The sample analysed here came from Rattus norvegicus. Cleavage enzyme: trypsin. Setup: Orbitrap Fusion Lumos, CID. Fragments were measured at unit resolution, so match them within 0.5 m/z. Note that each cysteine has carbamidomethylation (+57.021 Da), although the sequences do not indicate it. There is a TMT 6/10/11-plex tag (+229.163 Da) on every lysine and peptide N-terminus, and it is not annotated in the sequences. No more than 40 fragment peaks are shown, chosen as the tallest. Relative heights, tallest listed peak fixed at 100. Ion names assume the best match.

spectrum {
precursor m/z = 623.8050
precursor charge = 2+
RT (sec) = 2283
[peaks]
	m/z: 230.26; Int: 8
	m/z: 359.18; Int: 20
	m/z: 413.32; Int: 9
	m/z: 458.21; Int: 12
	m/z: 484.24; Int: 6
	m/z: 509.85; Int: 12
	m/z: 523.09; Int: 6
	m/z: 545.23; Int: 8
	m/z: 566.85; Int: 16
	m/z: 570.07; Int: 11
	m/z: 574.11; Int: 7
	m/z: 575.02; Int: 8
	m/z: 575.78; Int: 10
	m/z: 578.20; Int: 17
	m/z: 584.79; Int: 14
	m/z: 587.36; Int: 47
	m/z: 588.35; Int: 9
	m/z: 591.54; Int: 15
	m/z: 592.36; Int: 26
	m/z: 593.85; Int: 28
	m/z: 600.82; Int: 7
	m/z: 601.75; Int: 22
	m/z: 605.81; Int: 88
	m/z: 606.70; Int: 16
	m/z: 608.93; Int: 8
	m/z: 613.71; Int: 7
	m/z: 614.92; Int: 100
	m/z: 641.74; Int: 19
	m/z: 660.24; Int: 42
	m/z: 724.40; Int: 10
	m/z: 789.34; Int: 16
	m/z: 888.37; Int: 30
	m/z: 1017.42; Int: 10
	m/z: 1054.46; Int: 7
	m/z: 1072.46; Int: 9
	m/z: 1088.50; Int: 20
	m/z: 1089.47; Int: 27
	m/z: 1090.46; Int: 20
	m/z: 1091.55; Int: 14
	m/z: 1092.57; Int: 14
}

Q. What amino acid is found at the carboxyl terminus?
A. Arginine, i.e. R.

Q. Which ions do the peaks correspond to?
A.
523.09  y(4)
660.24  y(5)
789.34  y(6)
888.37  y(7)
359.18  b(1)
458.21  b(2)
587.36  b(3)
724.40  b(4)
413.32  b(5)^2+
1072.46  b(7)
484.24  b(6)-H2O^2+
1054.46  b(7)-H2O
614.92  parent-H2O^2+
588.35  b(3) iso1

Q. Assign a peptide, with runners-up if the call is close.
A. EVEHTCSR
How sure: 99%

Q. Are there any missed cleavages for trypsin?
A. It has none.